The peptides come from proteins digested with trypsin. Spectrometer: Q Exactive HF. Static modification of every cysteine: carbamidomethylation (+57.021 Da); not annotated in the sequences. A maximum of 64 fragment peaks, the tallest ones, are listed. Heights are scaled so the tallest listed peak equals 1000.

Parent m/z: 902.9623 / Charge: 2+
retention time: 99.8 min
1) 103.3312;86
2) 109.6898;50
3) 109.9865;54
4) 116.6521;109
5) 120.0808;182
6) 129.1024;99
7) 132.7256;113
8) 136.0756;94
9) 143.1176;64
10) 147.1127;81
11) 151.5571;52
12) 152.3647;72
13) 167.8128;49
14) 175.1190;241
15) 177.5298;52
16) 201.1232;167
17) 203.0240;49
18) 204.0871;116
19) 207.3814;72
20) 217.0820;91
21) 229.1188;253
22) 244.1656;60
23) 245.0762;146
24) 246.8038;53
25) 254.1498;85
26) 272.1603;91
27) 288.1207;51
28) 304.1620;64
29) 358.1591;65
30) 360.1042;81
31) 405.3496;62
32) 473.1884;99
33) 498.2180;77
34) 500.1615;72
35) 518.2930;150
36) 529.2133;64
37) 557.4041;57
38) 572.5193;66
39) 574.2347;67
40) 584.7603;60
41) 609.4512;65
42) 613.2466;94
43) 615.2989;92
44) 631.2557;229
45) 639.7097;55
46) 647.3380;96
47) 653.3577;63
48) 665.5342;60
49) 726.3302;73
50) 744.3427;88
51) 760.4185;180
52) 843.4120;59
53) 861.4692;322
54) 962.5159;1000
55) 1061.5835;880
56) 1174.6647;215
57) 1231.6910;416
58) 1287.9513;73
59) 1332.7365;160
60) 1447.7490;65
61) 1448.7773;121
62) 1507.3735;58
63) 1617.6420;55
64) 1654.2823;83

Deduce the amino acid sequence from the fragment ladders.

With m/z 902.9623 and charge 2+, the precursor has a neutral mass of 1803.910 Da.

y ladder as read from the C-terminus, with water plus a proton (19.018) as the base:
y1 175.1190: +156.1012 = R
y2 304.1620: +129.0430 = E
y4 518.2930: +214.1310 = maybe L/I + T; order not shown
y5 647.3380: +129.0450 = E
y6 760.4185: +113.0805 = L/I
y7 861.4692: +101.0507 = T
y8 962.5159: +101.0467 = T
y9 1061.5835: +99.0676 = V
y10 1174.6647: +113.0812 = L/I
y11 1231.6910: +57.0263 = G
y12 1332.7365: +101.0455 = T
y13 1447.7490: +115.0125 = D
Gap from the last y ion to MH+: 357.17 = unidentified residues

b ladder (N-terminus first), start = proton (1.007):
b2 229.1188: +228.1115 = maybe D + L/I, or E + V, or M + P; order not shown
b3 358.1591: +129.0403 = possibly E
b4 473.1884: +115.0293 = D
b5 574.2347: +101.0463 = T
b6 631.2557: +57.0210 = G
b7 744.3427: +113.0870 = L/I
b8 843.4120: +99.0693 = V

Reading, N- to C-terminus: <228.1115><129.0403>DTGLVTTLE<214.1310>ER (unresolved stretches are given as masses). Mass does not tell L from I, so L stands for either.

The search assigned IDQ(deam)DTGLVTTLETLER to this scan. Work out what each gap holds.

- ID: calculated 228.111, observed 228.1115
- Q(deam): calculated 129.043, observed 129.0403
- TL: calculated 214.132, observed 214.1310
The peptide's calculated mass is 1803.910 Da.

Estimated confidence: 99%
Assignments: 175.12 y1, 201.12 a2, 217.08 int. DT, 229.12 b2, 245.08 int. DQ(deam), 254.15 int. TGL-18, 272.16 int. TGL, 304.16 y2, 358.16 b3, 360.10 int. DQ(deam)D, 473.19 b4, 518.29 y4, 574.23 b5, 613.25 b6-18, 631.26 b6, 647.34 y5, 726.33 b7-18, 744.34 b7, 760.42 y6, 843.41 b8, 861.47 y7, 962.52 y8, 1061.58 y9, 1174.66 y10, 1231.69 y11, 1332.74 y12, 1447.75 y13